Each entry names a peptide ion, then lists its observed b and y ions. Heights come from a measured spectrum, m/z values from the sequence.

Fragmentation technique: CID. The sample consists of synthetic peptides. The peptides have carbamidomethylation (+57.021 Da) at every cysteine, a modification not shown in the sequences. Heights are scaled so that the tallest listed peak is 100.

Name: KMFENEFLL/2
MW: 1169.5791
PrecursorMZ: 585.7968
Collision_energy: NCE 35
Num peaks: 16
245.186 16 y2
260.143 9 b2
390.173 2 b6++
392.254 7 y3
407.211 3 b3
463.707 13 b7++
520.250 100 b8++
536.254 9 b4
635.340 4 y5
650.297 4 b5
764.383 3 y6
779.339 15 b6
911.451 34 y7
926.408 60 b7
1039.492 74 b8
1042.491 1 y8

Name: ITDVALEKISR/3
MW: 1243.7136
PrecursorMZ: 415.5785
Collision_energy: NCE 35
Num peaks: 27
131.579 1 y2++
175.119 2 y1
188.121 1 y3++
215.139 14 b2
252.169 1 y4++
262.151 1 y2
330.166 2 b3
373.232 2 y6++
375.235 2 y3
408.751 2 y7++
429.234 1 b4
435.750 1 b8++
458.285 12 y8++
492.292 1 b9++
500.271 1 b5
503.330 2 y4
515.798 100 y9++
535.808 1 b10++
566.322 81 y10++
613.356 1 b6
632.373 1 y5
742.398 1 b7
745.457 1 y6
816.494 1 y7
870.493 1 b8
915.562 1 y8
1030.589 1 y9

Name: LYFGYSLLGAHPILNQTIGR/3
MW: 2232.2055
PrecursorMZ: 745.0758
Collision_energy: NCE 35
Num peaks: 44
232.140 1 y2
277.155 6 b2
344.690 1 y6++
345.224 1 y3
424.223 1 b3
446.272 1 y4
457.775 1 y8++
481.245 1 b4
506.301 2 y9++
574.331 1 y5
574.830 3 y10++
610.349 2 y11++
611.816 1 b11++
638.860 11 y12++
644.308 3 b5
660.343 1 b12++
688.374 1 y6
695.402 11 y13++
716.885 1 b13++
731.340 1 b6
751.944 2 y14++
795.460 18 y15++
801.458 1 y7
830.448 1 b15++
844.424 2 b7
876.991 11 y16++
905.502 32 y17++
914.542 1 y8
945.001 1 b17++
957.508 3 b8
979.036 100 y18++
1001.543 1 b18++
1011.595 2 y9
1014.529 1 b9
1060.568 4 y19++
1085.567 1 b10
1148.653 1 y10
1219.691 1 y11
1222.625 1 b11
1276.712 1 y12
1389.796 1 y13
1432.762 1 b13
1545.846 1 b14
1659.889 1 b15